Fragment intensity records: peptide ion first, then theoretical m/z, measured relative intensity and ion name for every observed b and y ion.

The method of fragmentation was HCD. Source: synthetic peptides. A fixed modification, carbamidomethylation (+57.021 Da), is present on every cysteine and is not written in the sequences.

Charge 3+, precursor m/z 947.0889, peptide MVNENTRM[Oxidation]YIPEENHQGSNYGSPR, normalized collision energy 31
[175.119,86] (y1),[231.116,143] (b2),[272.172,114] (y2),[345.159,57] (b3),[359.204,29] (y3)
[416.225,143] (y4),[474.202,57] (b4),[483.225,29] (y9^2),[496.718,86] (b8^2),[551.755,257] (y10^2)
[578.250,86] (b9^2),[608.776,143] (y11^2),[673.298,86] (y12^2),[693.331,86] (y6),[780.363,171] (y7)
[786.345,628] (y14^2),[837.385,1000] (y8),[842.887,57] (y15^2),[845.393,86] (b7),[937.912,86] (b15^2)
[965.444,743] (y9),[992.429,57] (b8),[1001.941,57] (b16^2),[1102.502,171] (y10),[1155.492,114] (b9)
[1183.533,57] (y20^2),[1216.545,143] (y11),[1268.576,343] (b10),[1305.075,57] (y22^2),[1345.588,86] (y12)
[1474.631,57] (y13),[1494.672,57] (b12),[1571.683,257] (y14),[1623.714,29] (b13),[1737.757,86] (b14)

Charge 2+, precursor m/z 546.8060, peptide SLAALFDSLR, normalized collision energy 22
[175.119,40] (y1),[201.123,840] (b2),[272.160,580] (b3),[288.203,20] (y2),[343.198,500] (b4)
[375.235,80] (y3),[375.711,80] (y6^2),[446.748,240] (y8^2),[456.282,290] (b5),[490.262,280] (y4)
[503.290,30] (y9^2),[603.350,50] (b6),[637.330,1000] (y5),[718.377,20] (b7),[750.414,570] (y6)
[821.452,470] (y7),[892.489,870] (y8)

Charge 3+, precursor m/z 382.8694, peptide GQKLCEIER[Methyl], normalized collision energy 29
[186.087,180] (b2),[189.135,480] (y1),[216.134,20] (y3^2),[318.177,1000] (y2),[360.671,30] (y5^2)
[417.213,30] (y6^2),[427.266,70] (b4),[431.261,800] (y3),[481.260,440] (y7^2),[560.304,530] (y4)
[587.297,40] (b5),[716.340,30] (b6),[720.334,480] (y5),[833.419,380] (y6)

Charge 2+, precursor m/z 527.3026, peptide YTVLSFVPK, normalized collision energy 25
[147.113,20] (y1),[244.166,340] (y2),[265.118,500] (b2),[343.234,40] (y3),[364.187,80] (b3)
[395.247,50] (y7^2),[445.771,20] (y8^2),[477.271,40] (b4),[490.302,50] (y4),[577.334,350] (y5)
[690.419,620] (y6),[789.487,1000] (y7),[810.440,20] (b7),[890.535,270] (y8)